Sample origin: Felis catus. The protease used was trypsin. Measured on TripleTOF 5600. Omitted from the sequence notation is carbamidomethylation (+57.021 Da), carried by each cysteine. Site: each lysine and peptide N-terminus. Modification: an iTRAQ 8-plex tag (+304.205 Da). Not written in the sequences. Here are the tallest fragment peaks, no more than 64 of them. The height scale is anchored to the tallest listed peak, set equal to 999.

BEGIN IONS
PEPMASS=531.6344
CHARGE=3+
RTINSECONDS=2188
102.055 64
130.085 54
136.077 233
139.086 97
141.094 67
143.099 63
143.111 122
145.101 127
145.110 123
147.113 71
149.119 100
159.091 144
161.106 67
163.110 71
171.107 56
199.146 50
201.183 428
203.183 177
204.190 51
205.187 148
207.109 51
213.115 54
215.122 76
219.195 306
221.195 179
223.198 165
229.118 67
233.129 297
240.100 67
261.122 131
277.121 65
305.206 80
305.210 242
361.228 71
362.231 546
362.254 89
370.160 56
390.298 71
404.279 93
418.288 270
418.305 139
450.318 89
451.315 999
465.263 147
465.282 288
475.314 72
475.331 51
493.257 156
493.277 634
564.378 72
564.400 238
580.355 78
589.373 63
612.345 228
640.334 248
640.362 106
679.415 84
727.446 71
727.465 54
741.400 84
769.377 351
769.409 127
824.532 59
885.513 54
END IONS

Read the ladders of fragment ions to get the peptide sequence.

At charge 3+, a precursor m/z of 531.6344 gives a neutral mass of 1591.881 Da.

y series, read from the C-terminus, starting from water plus a proton (19.018):
y1 451.315: +432.297 = K(+304.21)
y2 564.400: +113.085 = L/I
y3 727.465: +163.065 = Y
y4 824.532: +97.067 = P
Beyond the last y ion, up to the whole peptide (MH+): 768.36 = a gap, not read here

With a proton (1.007) as the starting point, the b ladder from the N-terminus reads:
b1 362.231: +361.224 = G with the terminal +304.21
b2 493.277: +131.046 = M
b3 640.334: +147.057 = F
b4 769.377: +129.043 = E

The assignment is GMFEPYLK, and calculation gives its mass as 1591.889 Da. The steps do not tell L from I, so the letters chosen there are not shown by the ladders.

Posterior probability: 99%
Fragment matches:
| m/z | ion |
|---|---|
| 102.06 | imm E |
| 136.08 | imm Y |
| 305.21 | whole tag |
| 362.23 | b1 |
| 451.32 | y1 |
| 465.28 | a2 |
| 493.28 | b2 |
| 564.40 | y2 |
| 612.35 | a3 |
| 640.33 | b3 |
| 727.47 | y3 |
| 769.38 | b4 |
| 824.53 | y4 |